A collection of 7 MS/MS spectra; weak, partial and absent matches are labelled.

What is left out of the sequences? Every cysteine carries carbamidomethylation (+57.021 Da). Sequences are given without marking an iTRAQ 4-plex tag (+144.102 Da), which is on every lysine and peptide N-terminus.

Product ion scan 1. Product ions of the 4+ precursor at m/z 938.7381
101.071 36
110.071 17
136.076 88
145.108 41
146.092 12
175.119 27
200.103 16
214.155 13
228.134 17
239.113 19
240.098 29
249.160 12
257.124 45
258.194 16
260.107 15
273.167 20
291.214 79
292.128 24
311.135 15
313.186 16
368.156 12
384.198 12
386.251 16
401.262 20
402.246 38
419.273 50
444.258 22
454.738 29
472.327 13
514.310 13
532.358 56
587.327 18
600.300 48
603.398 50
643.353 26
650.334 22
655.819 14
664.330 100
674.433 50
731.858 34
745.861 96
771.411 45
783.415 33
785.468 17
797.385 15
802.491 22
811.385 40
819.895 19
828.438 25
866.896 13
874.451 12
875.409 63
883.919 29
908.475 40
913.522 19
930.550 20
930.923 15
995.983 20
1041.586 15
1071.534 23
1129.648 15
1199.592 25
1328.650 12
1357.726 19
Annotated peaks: immonium Q 101.071, immonium H 110.071, immonium Y 136.076, tag ion 145.108, int AQ 200.103, int QV 228.134, int QQ 257.124, int MQ 260.107, b1+ 273.167, y1+ 291.214, int YQ 292.128, int QLA 313.186, b2+ 386.251, y2-H2O+ 401.262, y2-NH3+ 402.246, y2+ 419.273, b6++ 454.738, b3+ 514.310, y3+ 532.358, b8++ 600.300, y4+ 603.398, b4+ 643.353, b9-NH3++ 655.819, b9++ 664.330, y5+ 674.433, b10++ 745.861, b5+ 771.411, y6-NH3+ 785.468, y6+ 802.491, b11++ 811.385, b12-NH3++ 866.896, b12++ 875.409, b6+ 908.475, y7-NH3+ 913.522, y7+ 930.550, b13-NH3++ 930.923, b14++ 995.983, y8-NH3+ 1041.586, b7+ 1071.534, y9+ 1129.648, b8+ 1199.592
Proposed peptides:
  QLQEQHYQQYMQQLYQVQLAQQQAALQK isolated at M+1	almost certain, 98%
Bond coverage: 21 of 27; Species: Mus musculus; Measured neutral mass: 3750.923 Da (M+1 peak)

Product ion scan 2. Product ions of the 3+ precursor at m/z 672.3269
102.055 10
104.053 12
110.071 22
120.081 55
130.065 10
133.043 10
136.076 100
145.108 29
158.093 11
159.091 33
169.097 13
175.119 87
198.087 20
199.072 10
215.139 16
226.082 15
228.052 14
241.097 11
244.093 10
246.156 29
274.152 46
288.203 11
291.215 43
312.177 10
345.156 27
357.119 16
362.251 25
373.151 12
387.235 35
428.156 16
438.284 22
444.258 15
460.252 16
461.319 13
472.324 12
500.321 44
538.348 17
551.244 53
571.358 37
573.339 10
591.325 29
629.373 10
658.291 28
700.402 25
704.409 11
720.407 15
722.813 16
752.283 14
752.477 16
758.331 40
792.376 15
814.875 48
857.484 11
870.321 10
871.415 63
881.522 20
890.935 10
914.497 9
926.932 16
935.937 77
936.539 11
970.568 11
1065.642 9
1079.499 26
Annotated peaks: immonium E 102.055, immonium C(cam) 133.043, tag ion 145.108, y1-NH3+ 158.093, y1+ 175.119, a1+ 246.156, b1+ 274.152, b2+ 387.235, a3+ 472.324, b3+ 500.321, b4+ 571.358, y10++ 658.291, b5+ 700.402, y11++ 722.813, y5+ 752.283, y12++ 758.331, y13++ 814.875, y14++ 871.415, y8+ 1079.499
Proposed peptides:
  ELLAEVDTILCCQER + a sodium ion in place of a proton (+21.982 Da) (site open)	highly likely, 90%
Species: Mus musculus; Measured neutral mass: 2013.959 Da

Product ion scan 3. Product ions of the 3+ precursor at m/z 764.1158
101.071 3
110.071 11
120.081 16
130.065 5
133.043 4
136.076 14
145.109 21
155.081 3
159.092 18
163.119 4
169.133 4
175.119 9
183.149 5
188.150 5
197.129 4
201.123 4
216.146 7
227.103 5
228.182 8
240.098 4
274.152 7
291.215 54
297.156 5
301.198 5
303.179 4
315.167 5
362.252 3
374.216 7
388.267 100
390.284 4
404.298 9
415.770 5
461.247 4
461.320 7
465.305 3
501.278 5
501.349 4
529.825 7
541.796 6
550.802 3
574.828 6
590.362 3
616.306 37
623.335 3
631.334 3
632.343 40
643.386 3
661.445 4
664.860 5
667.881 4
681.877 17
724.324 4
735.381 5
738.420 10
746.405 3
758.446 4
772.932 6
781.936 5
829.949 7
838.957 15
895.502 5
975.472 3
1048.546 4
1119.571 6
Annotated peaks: tag ion 145.109, a1+ 188.150, int LS 201.123, b1+ 216.146, y1+ 291.215, int LSN-H2O 297.156, b2+ 303.179, int LSN 315.167, b3+ 374.216, y2+ 388.267, b4+ 461.247, y3+ 501.349, b9++ 574.828, b10-H2O++ 623.335, b10++ 632.343, b11++ 681.877, b12++ 738.420, p-NH3+++ 758.446, b13-H2O++ 772.932, b13++ 781.936, b14-H2O++ 829.949, b14++ 838.957, b15++ 895.502
Proposed peptides:
  ASASSTNLKDVLSNLIPK	almost certain, 99%
Bond coverage: 13 of 17; Species: Mus musculus; Measured neutral mass: 2289.326 Da

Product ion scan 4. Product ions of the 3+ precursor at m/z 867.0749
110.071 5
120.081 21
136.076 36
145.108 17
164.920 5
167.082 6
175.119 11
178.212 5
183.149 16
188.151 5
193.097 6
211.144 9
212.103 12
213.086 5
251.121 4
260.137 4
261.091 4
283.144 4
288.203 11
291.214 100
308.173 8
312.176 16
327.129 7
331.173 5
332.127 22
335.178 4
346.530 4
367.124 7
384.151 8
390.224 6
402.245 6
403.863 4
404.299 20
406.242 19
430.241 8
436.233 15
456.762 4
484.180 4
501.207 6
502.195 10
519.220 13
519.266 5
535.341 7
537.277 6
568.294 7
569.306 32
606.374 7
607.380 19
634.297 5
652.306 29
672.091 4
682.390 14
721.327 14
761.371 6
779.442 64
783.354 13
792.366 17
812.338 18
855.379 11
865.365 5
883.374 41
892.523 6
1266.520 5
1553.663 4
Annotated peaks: immonium F 120.081, immonium Y 136.076, tag ion 145.108, int IP-CO 183.149, int IP 211.144, int PN 212.103, y1+ 291.214, b1+ 308.173, int PNN(deam) 327.129, int PNN(deam)G 384.151, y5++ 390.224, y2+ 406.242, b2+ 436.233, b3-H2O+ 519.266, b3+ 537.277, y3+ 569.306, b4-H2O+ 634.297, b4+ 652.306, y4+ 682.390, y5+ 779.442, b5+ 812.338, a6+ 855.379, b6-H2O+ 865.365, b6+ 883.374, y6+ 892.523, b10+ 1266.520
Proposed peptides:
  YQTDCAPNN(deam)GYFMIPLYDK	more likely than not, 80%
  YQTDCAPN(deam)NGYFMIPLYDK	less likely, 10%
Species: Mus musculus; Measured neutral mass: 2598.203 Da

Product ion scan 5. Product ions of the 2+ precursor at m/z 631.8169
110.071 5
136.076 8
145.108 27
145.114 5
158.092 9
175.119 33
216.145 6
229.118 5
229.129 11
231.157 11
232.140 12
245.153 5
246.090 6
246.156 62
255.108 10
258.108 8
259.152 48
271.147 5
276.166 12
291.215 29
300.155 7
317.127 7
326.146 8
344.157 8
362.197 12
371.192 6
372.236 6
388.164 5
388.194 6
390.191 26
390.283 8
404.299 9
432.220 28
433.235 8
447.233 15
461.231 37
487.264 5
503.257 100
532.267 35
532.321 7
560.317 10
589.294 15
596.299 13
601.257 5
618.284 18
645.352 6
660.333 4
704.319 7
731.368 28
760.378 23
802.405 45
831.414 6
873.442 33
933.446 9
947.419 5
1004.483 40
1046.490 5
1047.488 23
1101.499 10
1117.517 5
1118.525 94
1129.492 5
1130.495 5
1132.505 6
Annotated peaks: tag ion 145.108, int LD 229.118, y2-NH3+ 229.129, a1+ 231.157, y2+ 246.156, int DAA 258.108, b1+ 259.152, int ALD 300.155, y3-NH3+ 344.157, a2+ 362.197, int AALD 371.192, b2+ 390.191, y4+ 432.220, a3+ 433.235, b3+ 461.231, y5+ 503.257, b4+ 532.267, y6-NH3+ 601.257, y6+ 618.284, b5+ 645.352, y7+ 731.368, b6+ 760.378, y8+ 802.405, b7+ 831.414, y9+ 873.442, y10+ 1004.483
Proposed peptides:
  NMAALDAADRA	almost certain, 99%
Bond coverage: 8 of 10; Species: Mus musculus; Measured neutral mass: 1261.619 Da

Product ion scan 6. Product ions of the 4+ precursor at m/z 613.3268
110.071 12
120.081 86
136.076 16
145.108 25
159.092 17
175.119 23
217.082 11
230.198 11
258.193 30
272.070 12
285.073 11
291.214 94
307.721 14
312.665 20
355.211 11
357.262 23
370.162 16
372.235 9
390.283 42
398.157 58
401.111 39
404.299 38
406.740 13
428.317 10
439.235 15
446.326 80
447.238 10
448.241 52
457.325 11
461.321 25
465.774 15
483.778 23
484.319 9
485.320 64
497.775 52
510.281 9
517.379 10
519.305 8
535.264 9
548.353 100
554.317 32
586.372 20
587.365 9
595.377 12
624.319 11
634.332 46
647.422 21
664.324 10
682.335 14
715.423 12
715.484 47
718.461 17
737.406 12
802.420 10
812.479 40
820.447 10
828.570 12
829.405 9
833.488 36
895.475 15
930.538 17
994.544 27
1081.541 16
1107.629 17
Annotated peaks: immonium H 110.071, immonium F 120.081, tag ion 145.108, int TD 217.082, y1+ 291.214, b4++ 312.665, b2-NH3+ 355.211, b2+ 372.235, y2+ 390.283, b7-H2O++ 439.235, b7++ 448.241, y3+ 461.321, b8++ 497.775, y4+ 548.353, b9++ 554.317, b4+ 624.319, y5+ 647.422, b5+ 737.406, b6-H2O+ 820.447, b7+ 895.475, b8+ 994.544, b9+ 1107.629
Proposed peptides:
  NLHN(deam)ITGVLMTDSDFVSAVK	about even, 55%
  N(deam)LHNITGVLMTDSDFVSAVK	less likely, 35%
Same sequence; the site is what is uncertain.
Measured neutral mass: 2449.278 Da

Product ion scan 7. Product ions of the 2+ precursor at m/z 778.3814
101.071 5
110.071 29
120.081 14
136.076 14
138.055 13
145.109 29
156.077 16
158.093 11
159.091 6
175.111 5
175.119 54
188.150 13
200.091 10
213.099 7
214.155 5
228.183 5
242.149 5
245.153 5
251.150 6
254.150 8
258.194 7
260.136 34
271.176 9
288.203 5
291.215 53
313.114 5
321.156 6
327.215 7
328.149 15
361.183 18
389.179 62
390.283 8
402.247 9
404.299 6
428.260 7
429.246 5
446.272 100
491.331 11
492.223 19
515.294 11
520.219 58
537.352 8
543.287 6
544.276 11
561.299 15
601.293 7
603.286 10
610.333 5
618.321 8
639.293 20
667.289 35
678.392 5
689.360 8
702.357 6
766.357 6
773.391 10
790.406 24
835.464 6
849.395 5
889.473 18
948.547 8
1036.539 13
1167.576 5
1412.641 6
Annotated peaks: immonium F 120.081, tag ion 145.109, y1-NH3+ 158.093, y1+ 175.119, b1+ 260.136, y2-NH3+ 271.176, y2+ 288.203, a2+ 361.183, b2+ 389.179, y4-H2O+ 428.260, y4-NH3+ 429.246, y4+ 446.272, a3+ 492.223, b3+ 520.219, y5-H2O+ 543.287, y5-NH3+ 544.276, y5+ 561.299, y6-NH3+ 601.293, y6+ 618.321, a4+ 639.293, b4+ 667.289, y7+ 689.360, b5+ 766.357, y8+ 790.406, b6-H2O+ 849.395, y9+ 889.473, y10+ 1036.539, y11+ 1167.576
Proposed peptides:
  DEMFVTAGN(deam)GTIR	almost certain, 99%
Bond coverage: 11 of 12; Species: Mus musculus; Measured neutral mass: 1554.748 Da

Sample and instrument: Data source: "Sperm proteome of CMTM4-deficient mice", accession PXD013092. Sample origin: Mus musculus. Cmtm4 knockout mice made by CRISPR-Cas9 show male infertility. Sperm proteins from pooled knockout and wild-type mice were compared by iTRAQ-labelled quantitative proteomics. The sample: material: sperm; itraq mix: Cmtm4 knockout and wild type. Peptides were produced with trypsin as the protease. Spectra were acquired on Q Exactive.